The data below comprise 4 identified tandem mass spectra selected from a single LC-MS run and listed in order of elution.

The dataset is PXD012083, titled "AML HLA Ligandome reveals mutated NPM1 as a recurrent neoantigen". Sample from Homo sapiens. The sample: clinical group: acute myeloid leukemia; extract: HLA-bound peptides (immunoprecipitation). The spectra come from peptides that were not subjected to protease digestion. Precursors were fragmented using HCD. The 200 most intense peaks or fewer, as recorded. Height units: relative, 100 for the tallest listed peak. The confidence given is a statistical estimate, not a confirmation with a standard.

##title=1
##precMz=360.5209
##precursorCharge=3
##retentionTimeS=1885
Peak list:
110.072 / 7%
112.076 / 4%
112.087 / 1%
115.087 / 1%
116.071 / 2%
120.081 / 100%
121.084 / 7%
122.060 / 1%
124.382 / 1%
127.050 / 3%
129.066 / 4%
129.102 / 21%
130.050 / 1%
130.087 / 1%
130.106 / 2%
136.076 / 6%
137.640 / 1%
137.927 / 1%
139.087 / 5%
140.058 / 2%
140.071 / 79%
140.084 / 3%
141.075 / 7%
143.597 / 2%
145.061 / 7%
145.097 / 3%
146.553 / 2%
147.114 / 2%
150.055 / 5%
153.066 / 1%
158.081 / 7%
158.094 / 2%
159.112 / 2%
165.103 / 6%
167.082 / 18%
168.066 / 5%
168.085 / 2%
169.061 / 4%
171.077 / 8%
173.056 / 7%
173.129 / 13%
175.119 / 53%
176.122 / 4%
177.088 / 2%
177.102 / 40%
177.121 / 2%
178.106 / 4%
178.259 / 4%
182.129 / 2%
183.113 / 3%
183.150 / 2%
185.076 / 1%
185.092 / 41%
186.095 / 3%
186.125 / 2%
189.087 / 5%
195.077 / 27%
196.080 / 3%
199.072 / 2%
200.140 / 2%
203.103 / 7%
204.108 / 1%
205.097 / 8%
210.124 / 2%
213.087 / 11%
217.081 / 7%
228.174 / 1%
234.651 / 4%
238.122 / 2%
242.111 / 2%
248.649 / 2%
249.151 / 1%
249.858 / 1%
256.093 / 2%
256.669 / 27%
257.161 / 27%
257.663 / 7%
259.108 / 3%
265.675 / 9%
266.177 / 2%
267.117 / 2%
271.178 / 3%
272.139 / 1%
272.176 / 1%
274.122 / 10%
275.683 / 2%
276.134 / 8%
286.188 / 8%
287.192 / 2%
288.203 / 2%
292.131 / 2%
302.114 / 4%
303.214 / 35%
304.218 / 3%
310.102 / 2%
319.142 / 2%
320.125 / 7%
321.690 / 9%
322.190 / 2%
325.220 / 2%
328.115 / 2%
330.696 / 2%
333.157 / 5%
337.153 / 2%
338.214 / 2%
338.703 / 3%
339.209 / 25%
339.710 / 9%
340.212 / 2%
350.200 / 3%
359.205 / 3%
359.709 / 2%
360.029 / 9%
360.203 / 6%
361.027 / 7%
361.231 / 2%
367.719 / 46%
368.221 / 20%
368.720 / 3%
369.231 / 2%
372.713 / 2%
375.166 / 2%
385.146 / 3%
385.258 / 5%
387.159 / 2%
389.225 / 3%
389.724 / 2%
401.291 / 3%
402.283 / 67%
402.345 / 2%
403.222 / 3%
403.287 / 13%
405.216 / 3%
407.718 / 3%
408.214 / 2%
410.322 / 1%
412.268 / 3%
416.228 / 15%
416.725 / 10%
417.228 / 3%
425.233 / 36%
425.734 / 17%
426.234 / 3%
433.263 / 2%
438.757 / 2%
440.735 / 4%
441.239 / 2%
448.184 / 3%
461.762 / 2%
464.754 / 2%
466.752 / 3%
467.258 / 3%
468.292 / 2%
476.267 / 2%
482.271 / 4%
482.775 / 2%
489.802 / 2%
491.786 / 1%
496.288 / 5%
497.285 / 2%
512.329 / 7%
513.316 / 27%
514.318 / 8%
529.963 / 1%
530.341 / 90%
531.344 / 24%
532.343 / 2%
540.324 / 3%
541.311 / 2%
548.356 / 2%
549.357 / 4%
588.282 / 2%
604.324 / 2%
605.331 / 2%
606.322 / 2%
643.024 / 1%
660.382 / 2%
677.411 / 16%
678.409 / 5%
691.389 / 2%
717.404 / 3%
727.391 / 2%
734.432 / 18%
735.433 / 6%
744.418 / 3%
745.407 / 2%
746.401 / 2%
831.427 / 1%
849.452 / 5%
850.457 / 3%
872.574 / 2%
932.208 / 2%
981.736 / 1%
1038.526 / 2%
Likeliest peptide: ETDGFQVKR
How sure: confident
Elemental formula: C46H74N14O16; Calculated monoisotopic mass: 1078.5407 Da; Bond coverage: 7 of 8
Assignments: imm. F (120.081), y4 (530.341), y3 (402.283), y1 (175.119), y6^2 (367.719), int. GF-CO (177.102), y7^2 (425.233), y2 (303.214), y4-NH3 (513.316), y4-NH3^2 (257.161), y5^2 (339.209), y4 isotope (531.344), y6^2 isotope (368.221), y6 (734.432), y7^2 isotope (425.734), y5 (677.411), y7-H2O^2 (416.228), y3 isotope (403.287), b2-H2O (213.087), y5^2 isotope (339.710), y4^2 (265.675), y4-NH3 isotope (514.318), int. FQ (276.134), int. GF (205.097), y2-NH3 (286.188), int. DGF (320.125), int. TD (217.081), a2 (203.103), int. DG (173.056), int. DG-CO (145.061), y4-H2O (512.329), imm. F isotope (121.084), y4-NH3^2 isotope (257.663), y6 isotope (735.433), y5 isotope (678.409), int. GFQ (333.157), int. TD-CO (189.087), y7 (849.452), y3-NH3 (385.258), y1 isotope (176.122), int. GF-CO isotope (178.106), int. DGFQ (448.184), y2 isotope (304.218), y7^2 2nd isotope (426.234), y7 isotope (850.457), y6-NH3 (717.404), y8-H2O^2 (466.752), y6^2 2nd isotope (368.720), y8-H2O^2 isotope (467.258), y1-NH3 (158.094), y5-NH3 (660.382), y4^2 isotope (266.177), b3-H2O (328.115), y5^2 2nd isotope (340.212), int. TD-H2O (199.072), y4 2nd isotope (532.343), y5-NH3^2 (330.696), y2-NH3 isotope (287.192), y2-NH3^2 (143.597), a2 isotope (204.108), imm. R-NH3 (112.087)

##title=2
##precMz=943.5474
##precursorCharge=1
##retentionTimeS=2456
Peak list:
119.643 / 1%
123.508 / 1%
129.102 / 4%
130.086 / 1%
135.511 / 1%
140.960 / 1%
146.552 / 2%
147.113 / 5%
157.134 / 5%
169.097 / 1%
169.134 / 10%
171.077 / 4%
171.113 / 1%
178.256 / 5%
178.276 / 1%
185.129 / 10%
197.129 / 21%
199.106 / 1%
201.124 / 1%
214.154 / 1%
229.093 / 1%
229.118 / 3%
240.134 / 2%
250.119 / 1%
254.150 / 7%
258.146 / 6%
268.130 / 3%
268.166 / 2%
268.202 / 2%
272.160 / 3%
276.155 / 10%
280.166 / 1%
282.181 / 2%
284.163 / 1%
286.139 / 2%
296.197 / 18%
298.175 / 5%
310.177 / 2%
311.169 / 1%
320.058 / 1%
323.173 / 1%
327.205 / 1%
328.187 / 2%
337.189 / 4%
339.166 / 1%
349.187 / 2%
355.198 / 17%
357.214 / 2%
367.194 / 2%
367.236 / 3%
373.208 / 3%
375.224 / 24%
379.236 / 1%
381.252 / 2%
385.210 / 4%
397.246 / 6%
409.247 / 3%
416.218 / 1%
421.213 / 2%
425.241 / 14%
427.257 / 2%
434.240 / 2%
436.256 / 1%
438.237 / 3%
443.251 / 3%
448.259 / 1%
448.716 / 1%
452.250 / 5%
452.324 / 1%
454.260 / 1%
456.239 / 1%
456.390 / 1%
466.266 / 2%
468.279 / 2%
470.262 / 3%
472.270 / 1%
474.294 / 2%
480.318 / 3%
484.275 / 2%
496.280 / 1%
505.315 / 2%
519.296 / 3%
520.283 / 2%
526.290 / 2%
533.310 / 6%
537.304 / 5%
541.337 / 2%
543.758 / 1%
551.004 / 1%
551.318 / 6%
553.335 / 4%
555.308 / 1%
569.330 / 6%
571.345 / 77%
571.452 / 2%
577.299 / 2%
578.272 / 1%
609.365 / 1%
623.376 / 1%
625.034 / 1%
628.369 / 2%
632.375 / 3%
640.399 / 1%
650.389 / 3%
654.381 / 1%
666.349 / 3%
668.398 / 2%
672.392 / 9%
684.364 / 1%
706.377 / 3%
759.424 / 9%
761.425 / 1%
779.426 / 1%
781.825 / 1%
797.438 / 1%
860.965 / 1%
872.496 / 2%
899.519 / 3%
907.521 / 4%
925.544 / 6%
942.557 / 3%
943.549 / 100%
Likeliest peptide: ALSTPVVEK
How sure: confident
Elemental formula: C42H74N10O14; Calculated monoisotopic mass: 942.5386 Da; Bond coverage: 7 of 8
Assignments: precursor (943.549), y5 (571.345), y3 (375.224), int. PV (197.129), int. PVV (296.197), b4-H2O (355.198), int. PVVE (425.241), int. PV-CO (169.134), y2 (276.155), b2 (185.129), y6 (672.392), y7 (759.424), precursor-H2O (925.544), int. TPVV (397.246), y2-H2O (258.146), b6-H2O (551.318), b6 (569.330), b5-H2O (452.250), a2 (157.134), y1 (147.113), int. TPV (298.175), y5-H2O (553.335), y1-H2O (129.102), int. STPV (385.210), b5 (470.262), b4 (373.208), int. VE (229.118), b7-H2O (650.389), b3 (272.160), int. STP-H2O (268.130), b7 (668.398), int. VVE-H2O (310.177), int. STP (286.139), int. VVE (328.187), y4 (474.294), y3-H2O (357.214), a6 (541.337), a7 (640.399), y6-H2O (654.381), int. LS (201.124), int. TPV-H2O (280.166), b8 (797.438), b8-H2O (779.426), int. TP (199.106), int. TP-CO (171.113)

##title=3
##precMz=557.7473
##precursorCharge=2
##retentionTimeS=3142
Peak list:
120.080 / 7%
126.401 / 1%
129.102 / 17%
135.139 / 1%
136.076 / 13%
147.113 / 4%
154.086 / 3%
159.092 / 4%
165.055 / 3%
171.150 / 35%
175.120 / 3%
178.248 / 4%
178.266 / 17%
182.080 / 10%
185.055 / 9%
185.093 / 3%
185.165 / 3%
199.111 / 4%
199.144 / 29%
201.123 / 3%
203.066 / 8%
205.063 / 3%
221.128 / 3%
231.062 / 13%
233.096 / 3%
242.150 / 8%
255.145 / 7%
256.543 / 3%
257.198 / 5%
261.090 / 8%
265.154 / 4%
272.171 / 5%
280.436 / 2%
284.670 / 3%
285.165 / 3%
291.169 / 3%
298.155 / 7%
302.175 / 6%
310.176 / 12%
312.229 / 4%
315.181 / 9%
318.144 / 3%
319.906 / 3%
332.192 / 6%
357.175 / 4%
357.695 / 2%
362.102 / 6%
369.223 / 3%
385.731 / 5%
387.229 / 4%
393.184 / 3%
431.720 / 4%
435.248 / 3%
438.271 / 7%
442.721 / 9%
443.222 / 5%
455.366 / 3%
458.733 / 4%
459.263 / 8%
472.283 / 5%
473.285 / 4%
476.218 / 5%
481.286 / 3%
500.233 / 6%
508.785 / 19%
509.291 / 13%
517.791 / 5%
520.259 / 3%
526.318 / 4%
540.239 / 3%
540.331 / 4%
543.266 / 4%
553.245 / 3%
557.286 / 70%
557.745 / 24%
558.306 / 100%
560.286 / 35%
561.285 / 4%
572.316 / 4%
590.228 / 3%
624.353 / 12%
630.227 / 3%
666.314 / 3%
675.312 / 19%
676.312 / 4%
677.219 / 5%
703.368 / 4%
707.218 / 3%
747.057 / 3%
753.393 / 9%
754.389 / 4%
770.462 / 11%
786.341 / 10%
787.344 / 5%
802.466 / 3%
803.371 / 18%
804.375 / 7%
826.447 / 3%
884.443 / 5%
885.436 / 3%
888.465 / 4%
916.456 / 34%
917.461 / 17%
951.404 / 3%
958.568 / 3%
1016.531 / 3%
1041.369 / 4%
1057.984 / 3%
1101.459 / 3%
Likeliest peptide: DDMEWKKY
How sure: confident
Elemental formula: C50H71N11O16S; Calculated monoisotopic mass: 1113.4801 Da; Bond coverage: 7 of 7
Assignments: precursor^2 (557.745), imm. Y (136.076), b2 (231.062), y2 (310.176), y4 (624.353), y1 (182.080), y5 (753.393), y6^2 (442.721), a2 (203.066), y3 (438.271), y7^2 (500.233), b3 (362.102), y6^2 isotope (443.222), y6 (884.443), b5 (677.219), imm. W (159.092)
Looks chimeric with: VVIQDPMGQK/2 at m/z 557.80, with y1 (147.113), b2 (199.144), b3 (312.229), y3 (332.192), y5 (560.286), y6 (675.312), y7 (803.371), y8 (916.456)

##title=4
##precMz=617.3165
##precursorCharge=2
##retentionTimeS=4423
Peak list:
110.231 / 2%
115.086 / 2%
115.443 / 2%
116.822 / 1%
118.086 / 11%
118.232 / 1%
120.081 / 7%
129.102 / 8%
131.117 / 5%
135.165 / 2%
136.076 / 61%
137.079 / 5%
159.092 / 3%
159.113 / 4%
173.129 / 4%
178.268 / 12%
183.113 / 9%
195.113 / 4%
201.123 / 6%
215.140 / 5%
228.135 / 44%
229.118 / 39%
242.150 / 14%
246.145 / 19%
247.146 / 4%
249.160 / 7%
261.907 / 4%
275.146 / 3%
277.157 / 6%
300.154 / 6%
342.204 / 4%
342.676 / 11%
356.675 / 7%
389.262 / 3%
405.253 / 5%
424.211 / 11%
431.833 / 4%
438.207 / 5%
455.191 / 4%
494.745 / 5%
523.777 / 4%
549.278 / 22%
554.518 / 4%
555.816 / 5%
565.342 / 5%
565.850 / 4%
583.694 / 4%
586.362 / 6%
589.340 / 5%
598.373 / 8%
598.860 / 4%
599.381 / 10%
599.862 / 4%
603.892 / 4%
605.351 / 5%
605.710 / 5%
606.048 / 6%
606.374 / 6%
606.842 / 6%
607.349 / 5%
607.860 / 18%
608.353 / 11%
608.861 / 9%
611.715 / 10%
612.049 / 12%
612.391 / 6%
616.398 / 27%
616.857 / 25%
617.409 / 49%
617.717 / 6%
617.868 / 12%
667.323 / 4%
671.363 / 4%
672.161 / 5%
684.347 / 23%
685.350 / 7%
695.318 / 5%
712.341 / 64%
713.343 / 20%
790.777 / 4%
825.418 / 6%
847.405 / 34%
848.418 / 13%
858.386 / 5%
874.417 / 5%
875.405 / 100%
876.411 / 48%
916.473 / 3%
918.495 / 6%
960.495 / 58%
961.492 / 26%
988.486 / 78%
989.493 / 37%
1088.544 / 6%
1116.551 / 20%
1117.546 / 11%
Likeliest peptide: TRYQYYLQV
How sure: fairly confident
Elemental formula: C58H84N14O16; Calculated monoisotopic mass: 1232.6190 Da; Bond coverage: 5 of 8
Assignments: b6 (875.405), b7 (988.486), b5 (712.341), imm. Y (136.076), a7 (960.495), b6 isotope (876.411), y2-H2O (228.135), y2-NH3 (229.118), b7 isotope (989.493), a6 (847.405), a7 isotope (961.492), a5 (684.347), b4 (549.278), b8 (1116.551), b5 isotope (713.343), y2 (246.145), int. LQ (242.150), y1 (118.086), b8 isotope (1117.546), a5 isotope (685.350), b5^2 (356.675), int. YL-CO (249.160), int. YL (277.157), b6-NH3 (858.386), b5-NH3 (695.318), b6^2 (438.207), imm. Y isotope (137.079), b7^2 (494.745), y3-NH3 (342.204), y2 isotope (247.146), int. YQY (455.191), b4^2 (275.146)